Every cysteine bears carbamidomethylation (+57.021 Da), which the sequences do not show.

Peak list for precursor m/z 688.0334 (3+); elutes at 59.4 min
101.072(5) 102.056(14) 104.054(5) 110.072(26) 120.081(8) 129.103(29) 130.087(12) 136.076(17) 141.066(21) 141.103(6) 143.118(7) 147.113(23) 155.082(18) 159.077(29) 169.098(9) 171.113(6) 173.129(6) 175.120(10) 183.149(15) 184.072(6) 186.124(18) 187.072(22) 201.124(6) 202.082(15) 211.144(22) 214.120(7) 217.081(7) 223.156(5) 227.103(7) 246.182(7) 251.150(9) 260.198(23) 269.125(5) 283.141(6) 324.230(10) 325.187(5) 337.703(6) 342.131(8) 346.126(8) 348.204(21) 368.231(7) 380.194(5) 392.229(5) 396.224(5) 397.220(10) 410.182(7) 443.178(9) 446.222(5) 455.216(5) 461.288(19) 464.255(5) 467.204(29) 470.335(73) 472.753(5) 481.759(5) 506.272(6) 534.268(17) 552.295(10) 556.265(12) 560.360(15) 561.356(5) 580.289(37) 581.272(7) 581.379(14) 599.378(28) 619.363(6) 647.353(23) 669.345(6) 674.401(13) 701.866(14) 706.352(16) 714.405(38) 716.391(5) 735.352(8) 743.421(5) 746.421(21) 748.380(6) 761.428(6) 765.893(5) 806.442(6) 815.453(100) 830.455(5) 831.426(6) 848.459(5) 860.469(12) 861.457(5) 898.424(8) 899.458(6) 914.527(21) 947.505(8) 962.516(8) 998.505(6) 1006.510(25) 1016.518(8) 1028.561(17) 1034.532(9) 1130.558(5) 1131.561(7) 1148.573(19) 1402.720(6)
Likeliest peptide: [Carbamyl]-EPLHIINSSNVTDEPLLK
Match confidence: 99%
Modifications: carbamylation on the N-terminus
Matched intensity: 45%
Bonds covered: 11 of 17
Order not fixed by the main ion series: E1-I6, P15-L16
Matched peaks:
- E immonium, 102.056
- H immonium, 110.072
- y1-H2O, 129.103
- y1-NH3, 130.087
- y1, 147.113
- y2, 260.198
- internal PLL, 324.230
- internal DEP, 342.131
- internal TDE, 346.126
- internal PLH, 348.204
- internal TDEP, 443.178
- internal DEPL, 455.216
- internal PLHI, 461.288
- y4, 470.335
- y9-NH3++, 506.272
- y5, 599.378
- y6, 714.405
- b6, 746.421
- y7, 815.453
- b7, 860.469
- y8, 914.527
- b8, 947.505
- b9-H2O, 1016.518
- y9, 1028.561
- b9, 1034.532
- b10-H2O, 1130.558
- b10-H2O iso1, 1131.561
- b10, 1148.573

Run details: Organism of origin: Homo sapiens. Experimental condition: material: kidney tissue; method: LC-MS/MS, Q Exactive HF. Fragmentation | HCD.